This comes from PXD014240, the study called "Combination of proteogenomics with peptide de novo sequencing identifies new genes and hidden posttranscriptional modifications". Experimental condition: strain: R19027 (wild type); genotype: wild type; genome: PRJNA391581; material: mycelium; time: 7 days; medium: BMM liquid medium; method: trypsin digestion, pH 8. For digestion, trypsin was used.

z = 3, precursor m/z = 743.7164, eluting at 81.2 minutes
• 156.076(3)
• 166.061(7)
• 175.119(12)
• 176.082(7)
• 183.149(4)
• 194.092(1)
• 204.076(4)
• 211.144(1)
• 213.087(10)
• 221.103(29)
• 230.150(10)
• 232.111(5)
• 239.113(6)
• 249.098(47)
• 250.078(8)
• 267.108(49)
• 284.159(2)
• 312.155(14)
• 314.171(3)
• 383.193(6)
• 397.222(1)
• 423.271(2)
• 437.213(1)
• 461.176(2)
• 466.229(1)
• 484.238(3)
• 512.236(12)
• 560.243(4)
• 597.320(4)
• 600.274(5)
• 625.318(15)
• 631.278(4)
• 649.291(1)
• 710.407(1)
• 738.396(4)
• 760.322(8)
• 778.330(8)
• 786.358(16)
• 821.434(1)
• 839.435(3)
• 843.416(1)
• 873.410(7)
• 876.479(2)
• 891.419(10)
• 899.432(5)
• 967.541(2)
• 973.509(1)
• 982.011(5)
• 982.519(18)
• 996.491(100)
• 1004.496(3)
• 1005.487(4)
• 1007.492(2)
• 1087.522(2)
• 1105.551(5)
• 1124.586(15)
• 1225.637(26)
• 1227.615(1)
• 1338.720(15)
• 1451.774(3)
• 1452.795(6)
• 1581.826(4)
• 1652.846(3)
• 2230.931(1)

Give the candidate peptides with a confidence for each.
EHPDVAELLTKPIWYFDR
Certainty: 99%

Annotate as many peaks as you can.
  175.119 y1
  183.149 internal PI-28
  211.144 internal PI
  213.087 internal PD
  230.150 internal TK
  239.113 a2
  249.098 b2-18
  267.108 b2
  312.155 internal PDV
  314.171 internal AEL
  383.193 internal PDVA
  397.222 internal PIW
  437.213 y3
  461.176 b4-18
  512.236 internal PDVAE
  560.243 b5-18
  600.274 y4
  625.318 internal PDVAEL
  631.278 b6-18
  649.291 b6
  760.322 b7-18
  778.330 b7
  786.358 y5
  873.410 b8-18
  891.419 b8
  899.432 y6
  973.509 y16-17(2+)
  982.011 y16(2+)
  996.491 y7
  1004.496 b9
  1105.551 b10
  1124.586 y8
  1225.637 y9
  1338.720 y10